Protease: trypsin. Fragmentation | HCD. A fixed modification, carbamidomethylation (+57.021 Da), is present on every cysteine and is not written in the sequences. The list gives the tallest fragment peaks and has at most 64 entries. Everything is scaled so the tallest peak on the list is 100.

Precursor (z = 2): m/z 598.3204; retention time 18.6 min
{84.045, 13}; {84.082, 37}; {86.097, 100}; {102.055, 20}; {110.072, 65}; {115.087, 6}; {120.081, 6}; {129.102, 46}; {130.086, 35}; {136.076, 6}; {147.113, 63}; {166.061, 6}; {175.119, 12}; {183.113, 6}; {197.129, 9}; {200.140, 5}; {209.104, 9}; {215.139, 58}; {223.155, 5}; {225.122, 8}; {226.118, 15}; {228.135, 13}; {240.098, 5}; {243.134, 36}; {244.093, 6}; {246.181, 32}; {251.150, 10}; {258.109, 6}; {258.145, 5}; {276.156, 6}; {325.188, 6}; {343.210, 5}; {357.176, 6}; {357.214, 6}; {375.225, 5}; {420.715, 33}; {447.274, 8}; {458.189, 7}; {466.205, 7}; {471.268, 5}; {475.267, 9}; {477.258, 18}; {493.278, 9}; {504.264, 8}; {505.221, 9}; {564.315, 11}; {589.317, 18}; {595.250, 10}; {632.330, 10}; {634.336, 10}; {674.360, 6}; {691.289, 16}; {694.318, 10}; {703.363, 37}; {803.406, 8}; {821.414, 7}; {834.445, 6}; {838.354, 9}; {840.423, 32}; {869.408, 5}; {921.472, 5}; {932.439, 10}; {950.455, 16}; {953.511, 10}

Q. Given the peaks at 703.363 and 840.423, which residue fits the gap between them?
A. A difference of 137.060 is observed; it matches histidine (H), residue mass 137.059.

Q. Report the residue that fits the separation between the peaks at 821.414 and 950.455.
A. gap=129.041; residue=glutamate (E); residue mass=129.043

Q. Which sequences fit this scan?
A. ELLHAQEEVK
Estimated confidence: confident, 99%
Also possible: none close

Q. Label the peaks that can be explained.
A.
  84.045 immonium E-H2O
  84.082 immonium K-NH3
  86.097 immonium L/I
  102.055 a1
  110.072 immonium H
  129.102 y1-H2O
  130.086 y1-NH3
  147.113 y1
  209.104 HA internal
  215.139 a2
  223.155 LH-CO internal
  225.122 b2-H2O
  240.098 QE-H2O internal
  243.134 b2
  246.181 y2
  251.150 LH internal
  258.109 QE internal
  357.214 y3-H2O
  375.225 y3
  420.715 y7^2
  458.189 AQEE internal
  466.205 HAQE internal
  475.267 b4-H2O
  477.258 y8^2
  493.278 b4
  504.264 y4
  564.315 b5
  589.317 parent-H2O^2
  632.330 y5
  674.360 b6-H2O
  703.363 y6
  803.406 b7-H2O
  821.414 b7
  840.423 y7
  950.455 b8
  953.511 y8

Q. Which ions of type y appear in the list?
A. y1, y2, y3, y4, y5, y6, y7 and y8.